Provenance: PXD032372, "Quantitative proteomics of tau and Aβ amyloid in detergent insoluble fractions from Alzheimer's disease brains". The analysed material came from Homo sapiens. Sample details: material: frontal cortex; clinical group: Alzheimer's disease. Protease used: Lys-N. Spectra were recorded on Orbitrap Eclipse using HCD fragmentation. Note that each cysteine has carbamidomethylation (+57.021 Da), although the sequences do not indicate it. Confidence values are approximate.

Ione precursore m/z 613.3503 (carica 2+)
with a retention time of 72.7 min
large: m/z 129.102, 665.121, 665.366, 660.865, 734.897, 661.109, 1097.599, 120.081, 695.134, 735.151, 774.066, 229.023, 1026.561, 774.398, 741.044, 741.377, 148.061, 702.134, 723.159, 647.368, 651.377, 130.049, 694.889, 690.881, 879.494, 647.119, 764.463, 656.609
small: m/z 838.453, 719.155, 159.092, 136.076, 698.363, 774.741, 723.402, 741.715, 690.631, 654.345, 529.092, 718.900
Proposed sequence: KAFDITYVRL - 99%
Calculated monoisotopic mass: 1224.6867 Da; Matched intensity: 15%; Cleavages seen: 5 of 9; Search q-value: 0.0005; Protein: Laminin subunit gamma-1 (LAMC1, P11047); Residues: 141-150; Protein's organism: Homo sapiens; Stretches of unproven order: T6-L10
Ions assigned: y9 = 1097.599; immonium F = 120.081; y8 = 1026.561; y5 = 651.377; y7 = 879.494; y6 = 764.463; immonium Y = 136.076